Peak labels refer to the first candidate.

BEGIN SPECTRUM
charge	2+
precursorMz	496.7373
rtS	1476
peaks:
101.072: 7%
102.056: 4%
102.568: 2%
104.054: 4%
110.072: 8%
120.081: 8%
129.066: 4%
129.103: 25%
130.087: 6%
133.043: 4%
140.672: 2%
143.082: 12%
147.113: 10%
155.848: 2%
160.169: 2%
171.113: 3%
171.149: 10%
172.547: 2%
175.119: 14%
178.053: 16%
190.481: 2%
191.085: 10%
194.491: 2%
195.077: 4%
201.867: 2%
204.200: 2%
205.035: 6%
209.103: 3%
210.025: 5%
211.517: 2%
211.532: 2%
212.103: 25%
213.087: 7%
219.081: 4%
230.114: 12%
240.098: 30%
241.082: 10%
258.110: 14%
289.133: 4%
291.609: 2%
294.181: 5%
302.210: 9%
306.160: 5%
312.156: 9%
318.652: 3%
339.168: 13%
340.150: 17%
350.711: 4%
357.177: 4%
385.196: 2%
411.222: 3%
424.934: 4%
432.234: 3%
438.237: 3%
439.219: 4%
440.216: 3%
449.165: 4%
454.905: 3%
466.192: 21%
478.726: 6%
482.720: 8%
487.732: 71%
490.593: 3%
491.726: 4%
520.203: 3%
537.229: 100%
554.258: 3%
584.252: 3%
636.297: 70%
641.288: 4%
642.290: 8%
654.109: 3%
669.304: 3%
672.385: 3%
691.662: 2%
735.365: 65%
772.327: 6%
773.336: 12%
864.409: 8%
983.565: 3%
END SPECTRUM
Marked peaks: a1+ 101.07; immonium E 102.06; immonium M 104.05; immonium C(cam) 133.04; internal-VA 171.11; y1+ 175.12; a2+ 230.11; b2-H2O+ 240.10; b2-NH3+ 241.08; b2+ 258.11; y2-NH3+ 289.13; y2+ 306.16; y5++ 318.65; b3-H2O+ 339.17; b3-NH3+ 340.15; b3+ 357.18; b4-H2O+ 438.24; b4-NH3+ 439.22; y3-NH3+ 449.17; y3+ 466.19; prec-H2O++ 487.73; y4-NH3+ 520.20; y4+ 537.23; y5+ 636.30; b6-H2O+ 669.30; y6+ 735.37; y7+ 864.41
Suggested sequence: QEVVAC[+57.0215]MR
P(correct): 0.99
Mods: carbamidomethylation on C6 | Calculated monoisotopic mass: 991.4579 Da | Explained intensity: 62% | Bond coverage: 7 of 7 | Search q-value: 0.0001 | Protein's organism: Homo sapiens

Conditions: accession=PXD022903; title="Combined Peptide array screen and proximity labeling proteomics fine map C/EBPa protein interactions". The sample was obtained from Homo sapiens. Recorded for this sample: strain: NB4; material: cells; extract: neutravidin pulldown of biotinylated proteins; method: BioID, label-free DDA, Q Exactive HF-X. Digested with trypsin. The spectra were recorded with HCD fragmentation.